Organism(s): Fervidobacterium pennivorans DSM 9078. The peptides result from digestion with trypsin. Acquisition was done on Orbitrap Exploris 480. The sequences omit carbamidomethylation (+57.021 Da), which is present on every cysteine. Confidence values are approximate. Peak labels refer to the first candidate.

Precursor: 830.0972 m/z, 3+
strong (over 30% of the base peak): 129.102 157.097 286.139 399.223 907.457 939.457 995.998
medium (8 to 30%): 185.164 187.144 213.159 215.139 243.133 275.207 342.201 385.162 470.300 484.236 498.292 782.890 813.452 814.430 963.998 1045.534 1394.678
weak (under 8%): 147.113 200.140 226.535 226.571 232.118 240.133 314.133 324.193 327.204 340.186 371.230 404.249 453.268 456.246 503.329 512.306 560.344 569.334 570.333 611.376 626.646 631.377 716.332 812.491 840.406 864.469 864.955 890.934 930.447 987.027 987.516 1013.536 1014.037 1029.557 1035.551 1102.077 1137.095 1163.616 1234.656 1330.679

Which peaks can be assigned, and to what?
147.113 -> y1; 275.207 -> y2; 404.249 -> y3; 560.344 -> y5; 631.377 -> y6; 907.457 -> y8; 1035.551 -> y9; 1163.616 -> y10; 1394.678 -> y12; 782.890 -> y14(2+); 840.406 -> y15(2+); 890.934 -> y16(2+); 939.457 -> y17(2+); 995.998 -> y18(2+); 1045.534 -> y19(2+); 1102.077 -> y20(2+); 157.097 -> b2; 286.139 -> b3; 399.223 -> b4; 498.292 -> b5; 611.376 -> b6; 1330.679 -> y12-64; 930.447 -> y17-18(2+); 963.998 -> y18-64(2+); 1013.536 -> y19-64(2+); 129.102 -> a2; 371.230 -> a4; 470.300 -> a5; 185.164 -> internal LV-28; 213.159 -> internal LV; 215.139 -> internal EL-28; 243.133 -> internal EL; 314.133 -> internal PTD; 324.193 -> internal VEL-18; 342.201 -> internal VEL; 484.236 -> internal PTDAV; 1014.037 -> y19-64(2+) M+1

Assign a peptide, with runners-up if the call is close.
GVELVIPTDAVCAQKM(ox)EAGVEKK, near certain, 99%

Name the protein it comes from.
Phosphoglycerate kinase (pgk, H9UA74), residues 257 to 279.

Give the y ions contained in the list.
y1, y2, y3, y5, y6, y8, y9, y10, y12, y14, y15, y16, y17, y18, y19 and y20.

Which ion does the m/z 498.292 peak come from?
m/z 498.292 is labelled b5, which refers to the first 5 residues (GVELV), charge 1+.